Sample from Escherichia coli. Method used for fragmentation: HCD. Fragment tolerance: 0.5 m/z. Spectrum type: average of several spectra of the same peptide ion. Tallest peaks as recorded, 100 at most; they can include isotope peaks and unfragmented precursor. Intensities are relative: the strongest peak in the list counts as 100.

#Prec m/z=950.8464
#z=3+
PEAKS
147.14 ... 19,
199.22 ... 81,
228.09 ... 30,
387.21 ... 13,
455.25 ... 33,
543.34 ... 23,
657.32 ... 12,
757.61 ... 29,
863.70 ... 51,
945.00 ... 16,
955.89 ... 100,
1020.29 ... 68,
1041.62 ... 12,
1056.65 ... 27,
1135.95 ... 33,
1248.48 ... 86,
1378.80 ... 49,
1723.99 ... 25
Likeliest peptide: IIEVQGTAEGEPFTHEELLTLLALAR (90%)
PTMs: none
Chemical formula: C128H208N32O41
Calculated mass: 2849.5175 Da
Share of listed intensity explained: 76%
Bond coverage: 8 of 25
Annotated peaks:
955.89  y17²⁺
1248.48  y23²⁺
199.22  a2
1020.29  y18²⁺
1378.80  y12
455.25  b4
228.09  y2-H2O or b4²⁺
757.61  y7
1723.99  y15
543.34  y5
945.00  p-H2O³⁺